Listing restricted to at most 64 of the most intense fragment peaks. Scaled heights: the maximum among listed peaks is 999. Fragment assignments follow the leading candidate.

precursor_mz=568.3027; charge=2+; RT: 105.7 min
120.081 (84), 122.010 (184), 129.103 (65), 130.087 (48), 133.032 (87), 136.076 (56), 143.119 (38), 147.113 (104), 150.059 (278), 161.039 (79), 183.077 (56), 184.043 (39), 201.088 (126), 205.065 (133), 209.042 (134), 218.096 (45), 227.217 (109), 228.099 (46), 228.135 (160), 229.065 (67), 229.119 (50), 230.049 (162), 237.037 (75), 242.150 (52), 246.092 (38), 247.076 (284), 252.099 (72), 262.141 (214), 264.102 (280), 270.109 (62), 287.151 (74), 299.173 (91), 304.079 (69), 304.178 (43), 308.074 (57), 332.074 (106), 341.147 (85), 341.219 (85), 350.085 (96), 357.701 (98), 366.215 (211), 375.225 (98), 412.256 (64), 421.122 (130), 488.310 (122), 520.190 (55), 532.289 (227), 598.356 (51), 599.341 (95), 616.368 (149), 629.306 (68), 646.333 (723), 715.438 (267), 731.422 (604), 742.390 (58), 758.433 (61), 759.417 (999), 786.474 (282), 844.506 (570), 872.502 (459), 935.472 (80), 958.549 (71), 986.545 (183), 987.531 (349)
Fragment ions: imm F (120.08) | y1 (150.06) | y2-H2O (246.09) | y2-NH3 (247.08) | y2 (264.10) | b2-NH3 (287.15) | b2 (304.18) | int. NLL (341.22) | b4 (532.29) | b5-NH3 (629.31) | b5 (646.33) | a6 (731.42) | b6-NH3 (742.39) | b6 (759.42) | a7 (844.51) | b7 (872.50) | a8 (958.55) | b8 (986.55)
Match: FRLDNLLNM
Estimated confidence: secure, 99%
Modified residues: none
Chemical formula: C50H82N14O14S
Calculated mass: 1134.5856 Da
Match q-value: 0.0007
Measured neutral mass: 1134.591 Da
Specificity: one end was not made by the enzyme
Order not shown by the fragments: F1-R2, L3-D4

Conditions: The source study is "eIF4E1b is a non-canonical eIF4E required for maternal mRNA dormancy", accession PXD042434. The specimen is from Danio rerio. Digestion enzyme: trypsin. MS/MS fragmentation: HCD.